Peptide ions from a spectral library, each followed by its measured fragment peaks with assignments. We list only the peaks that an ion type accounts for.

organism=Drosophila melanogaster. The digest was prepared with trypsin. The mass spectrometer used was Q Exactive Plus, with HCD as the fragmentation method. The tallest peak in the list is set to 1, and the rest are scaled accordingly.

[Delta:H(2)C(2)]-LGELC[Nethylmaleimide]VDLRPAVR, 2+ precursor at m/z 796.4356
175.119,0.57(y_1) 197.129,0.13(b_2) 326.171,0.29(b_3) 356.235,1.00(y_6++) 439.255,0.15(b_4)
442.278,0.21(y_4) 633.853,0.26(y_10++) 667.313,0.09(b_5) 711.463,0.26(y_6) 726.886,0.08(y_12++)
881.405,0.14(b_7) 1136.591,0.14(y_9-NH3) 1150.594,0.11(b_9) 1417.757,0.13(b_12)
Assignment confidence: 85%